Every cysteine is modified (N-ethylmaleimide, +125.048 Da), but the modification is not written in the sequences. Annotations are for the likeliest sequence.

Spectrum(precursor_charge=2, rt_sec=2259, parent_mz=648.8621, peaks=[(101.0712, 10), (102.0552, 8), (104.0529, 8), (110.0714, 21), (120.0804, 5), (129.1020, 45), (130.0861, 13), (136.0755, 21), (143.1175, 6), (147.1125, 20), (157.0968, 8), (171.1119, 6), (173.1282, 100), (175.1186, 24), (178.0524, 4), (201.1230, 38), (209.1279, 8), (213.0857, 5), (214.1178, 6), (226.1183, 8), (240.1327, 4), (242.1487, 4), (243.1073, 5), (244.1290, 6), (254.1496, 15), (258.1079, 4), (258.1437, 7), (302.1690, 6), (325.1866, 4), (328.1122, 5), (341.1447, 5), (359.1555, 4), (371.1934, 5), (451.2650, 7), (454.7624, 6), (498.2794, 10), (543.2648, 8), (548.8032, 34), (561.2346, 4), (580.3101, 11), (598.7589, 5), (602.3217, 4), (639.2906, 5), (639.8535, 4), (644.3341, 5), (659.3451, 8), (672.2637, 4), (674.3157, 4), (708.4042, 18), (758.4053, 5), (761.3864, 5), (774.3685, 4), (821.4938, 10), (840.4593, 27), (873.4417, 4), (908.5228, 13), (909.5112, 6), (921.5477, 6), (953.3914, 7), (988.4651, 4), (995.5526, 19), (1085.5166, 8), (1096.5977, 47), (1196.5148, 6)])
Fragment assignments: 175.1186 y1+ +R, 451.2650 y3+ +LY, 580.3101 y4+ +E, 708.4042 y5+ +K, 821.4938 y6+ +L, 908.5228 y7+ +S, 454.7624 y7++, 995.5526 y8+ +S, 498.2794 y8++, 1096.5977 y9+ +T, 548.8032 y9++, 201.1230 b2+ +TV, 302.1690 b3+ +T, 371.1934 b4-H2O+, 173.1282 a2+, 639.8535 parent-H2O++, 240.1327 int. KE-H2O, 258.1437 int. KE, 102.0552 immonium E, 136.0755 immonium Y
Candidates, best first:
- TVTSSLKELYR | 99%
Formula: C57H97N15O19 | Calculated mass: 1295.7085 Da | Matched intensity: 53% | Cleavages seen: 8 of 10 | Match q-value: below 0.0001 | Protein's organism: Rattus norvegicus | Precursor neutral mass: 1295.710 Da

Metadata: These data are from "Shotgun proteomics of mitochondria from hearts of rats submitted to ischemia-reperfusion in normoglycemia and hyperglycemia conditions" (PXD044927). The sample derives from Rattus norvegicus. The sample: material: cardiac mitochondria; treatment: ex vivo ischemia-reperfusion; medium: hyperglycemic Krebs-Henseleit buffer. The proteins were cleaved with trypsin. The peptides were measured on Q Exactive HF.